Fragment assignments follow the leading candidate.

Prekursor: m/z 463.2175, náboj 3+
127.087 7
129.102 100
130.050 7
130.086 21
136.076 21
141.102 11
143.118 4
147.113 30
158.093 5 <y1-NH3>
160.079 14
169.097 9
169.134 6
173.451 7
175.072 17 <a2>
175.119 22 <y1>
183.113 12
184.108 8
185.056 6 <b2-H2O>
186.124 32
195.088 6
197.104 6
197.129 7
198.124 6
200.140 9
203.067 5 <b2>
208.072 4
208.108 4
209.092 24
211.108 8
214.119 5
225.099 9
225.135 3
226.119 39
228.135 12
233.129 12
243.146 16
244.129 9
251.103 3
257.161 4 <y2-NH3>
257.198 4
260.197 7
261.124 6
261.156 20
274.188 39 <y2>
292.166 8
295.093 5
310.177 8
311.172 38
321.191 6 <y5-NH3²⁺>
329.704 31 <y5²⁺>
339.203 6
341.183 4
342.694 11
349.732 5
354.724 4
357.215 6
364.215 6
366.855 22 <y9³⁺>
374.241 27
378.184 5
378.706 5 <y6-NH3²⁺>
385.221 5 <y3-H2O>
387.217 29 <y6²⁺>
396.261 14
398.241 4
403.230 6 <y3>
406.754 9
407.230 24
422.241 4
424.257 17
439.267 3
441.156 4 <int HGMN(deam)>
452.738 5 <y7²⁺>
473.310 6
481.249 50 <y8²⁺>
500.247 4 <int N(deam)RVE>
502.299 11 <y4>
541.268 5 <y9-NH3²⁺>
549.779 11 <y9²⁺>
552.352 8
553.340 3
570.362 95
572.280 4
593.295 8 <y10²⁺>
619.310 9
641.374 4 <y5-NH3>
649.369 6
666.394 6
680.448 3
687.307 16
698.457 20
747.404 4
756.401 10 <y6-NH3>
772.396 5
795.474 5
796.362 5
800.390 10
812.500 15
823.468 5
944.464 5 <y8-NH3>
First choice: DSSHGMN(deam)RVEVR
Confidence: near certain
Modifications: deamidation on N7
Molecular formula: C54H90N20O21S
Monoisotopic mass: 1386.6310 Da
Error: -0.2 ppm
Share of listed intensity explained: 25%
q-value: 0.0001
Source protein: Multifunctional fusion protein (msrB, D5RDT2)
Residues: 431-442
Organism: Fusobacterium nucleatum

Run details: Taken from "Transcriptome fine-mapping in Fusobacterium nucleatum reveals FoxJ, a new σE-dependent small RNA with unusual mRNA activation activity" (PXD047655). The sample was taken from Fusobacterium nucleatum subsp. nucleatum ATCC 23726. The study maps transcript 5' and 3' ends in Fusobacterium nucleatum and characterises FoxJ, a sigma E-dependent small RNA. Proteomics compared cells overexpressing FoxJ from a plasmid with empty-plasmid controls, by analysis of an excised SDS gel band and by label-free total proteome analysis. Recorded for this sample: strain: ATCC 23726; material: cells; genome: NZ_CP028109.1. The sample was digested using trypsin. Fragmentation: HCD; instrument: Orbitrap Fusion.